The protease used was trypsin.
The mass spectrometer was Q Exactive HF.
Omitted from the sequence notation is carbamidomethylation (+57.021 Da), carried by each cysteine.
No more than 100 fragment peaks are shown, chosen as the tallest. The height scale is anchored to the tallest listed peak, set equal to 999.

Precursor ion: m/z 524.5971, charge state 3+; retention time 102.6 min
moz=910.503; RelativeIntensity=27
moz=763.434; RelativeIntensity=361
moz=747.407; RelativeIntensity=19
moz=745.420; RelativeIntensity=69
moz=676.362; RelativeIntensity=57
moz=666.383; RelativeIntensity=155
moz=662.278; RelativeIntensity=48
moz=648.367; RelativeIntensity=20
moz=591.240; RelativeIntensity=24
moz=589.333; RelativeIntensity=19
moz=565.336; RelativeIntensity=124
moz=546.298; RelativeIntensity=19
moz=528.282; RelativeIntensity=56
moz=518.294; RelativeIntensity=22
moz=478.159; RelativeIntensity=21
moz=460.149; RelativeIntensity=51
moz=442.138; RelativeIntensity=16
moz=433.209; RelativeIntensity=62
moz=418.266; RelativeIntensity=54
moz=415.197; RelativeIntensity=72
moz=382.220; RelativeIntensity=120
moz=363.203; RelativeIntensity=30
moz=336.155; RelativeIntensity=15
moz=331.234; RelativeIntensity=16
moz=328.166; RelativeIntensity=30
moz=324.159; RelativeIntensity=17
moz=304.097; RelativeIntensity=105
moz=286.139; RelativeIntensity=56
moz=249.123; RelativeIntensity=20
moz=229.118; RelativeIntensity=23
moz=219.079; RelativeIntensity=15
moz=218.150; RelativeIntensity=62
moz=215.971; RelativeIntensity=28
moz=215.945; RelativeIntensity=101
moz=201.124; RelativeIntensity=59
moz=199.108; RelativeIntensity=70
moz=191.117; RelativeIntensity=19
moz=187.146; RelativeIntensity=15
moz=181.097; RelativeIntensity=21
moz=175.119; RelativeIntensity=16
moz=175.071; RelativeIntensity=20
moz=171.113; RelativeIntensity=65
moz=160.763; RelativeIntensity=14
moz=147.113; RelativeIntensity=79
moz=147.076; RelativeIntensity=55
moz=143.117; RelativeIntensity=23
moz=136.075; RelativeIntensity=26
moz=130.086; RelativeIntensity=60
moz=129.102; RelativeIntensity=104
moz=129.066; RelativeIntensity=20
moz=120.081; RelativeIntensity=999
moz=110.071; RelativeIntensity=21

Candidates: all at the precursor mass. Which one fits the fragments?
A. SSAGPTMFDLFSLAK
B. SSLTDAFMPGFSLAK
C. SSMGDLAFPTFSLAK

Which one? C, SSMGDLAFPTFSLAK.

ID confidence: near certain, 99%
Assignments:
mz,ion
147.113,y1
218.150,y2
331.234,y3
418.266,y4
565.336,y5
666.383,y6
763.434,y7
382.220,y7^2
910.503,y8
175.071,b2
478.159,b5
591.240,b6
662.278,b7
129.102,y1-H2O
130.086,y1-NH3
201.124,y2-NH3
648.367,y6-H2O
745.420,y7-H2O
460.149,b5-H2O
147.076,a2
171.113,int. PT-CO
181.097,int. PT-H2O
199.108,int. PT
219.079,int. SM
229.118,int. DL
249.123,int. TF
286.139,int. GDL
304.097,int. MGD
336.155,int. TFS
433.209,int. PTFS
120.081,imm. F